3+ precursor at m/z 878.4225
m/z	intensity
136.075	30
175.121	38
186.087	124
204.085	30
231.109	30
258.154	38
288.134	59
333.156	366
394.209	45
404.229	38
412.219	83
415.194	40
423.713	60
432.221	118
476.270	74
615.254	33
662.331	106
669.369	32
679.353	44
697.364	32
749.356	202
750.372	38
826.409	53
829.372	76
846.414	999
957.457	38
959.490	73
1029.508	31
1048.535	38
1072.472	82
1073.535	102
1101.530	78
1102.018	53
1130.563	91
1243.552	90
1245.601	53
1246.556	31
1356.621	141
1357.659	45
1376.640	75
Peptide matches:
1. GQFVPVGGTWVEMDGNLPSGEAMVR	99%
Chemical formula: C115H177N31O36S2 | Cleavages seen: 14 of 24 | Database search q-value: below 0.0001 | Measured neutral mass: 2632.246 Da
Explained peaks: 175.121 = y1, 476.270 = y4, 662.331 = y6, 749.356 = y7, 846.414 = y8, 423.713 = y8^2, 959.490 = y9, 1073.535 = y10, 1130.563 = y11, 1245.601 = y12, 1376.640 = y13, 1101.530 = y21^2, 186.087 = b2, 333.156 = b3, 432.221 = b4, 1029.508 = b10, 829.372 = y8-NH3, 415.194 = b4-NH3, 826.409 = b9-NH3, 404.229 = a4, 288.134 = int TW, 412.219 = int NLPS

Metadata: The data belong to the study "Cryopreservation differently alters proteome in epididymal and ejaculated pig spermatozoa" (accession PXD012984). Taxon: Sus scrofa domesticus. Sample conditions: material: spermatozoa. The proteins underwent trypsin digestion. Source instrument: TripleTOF 5600.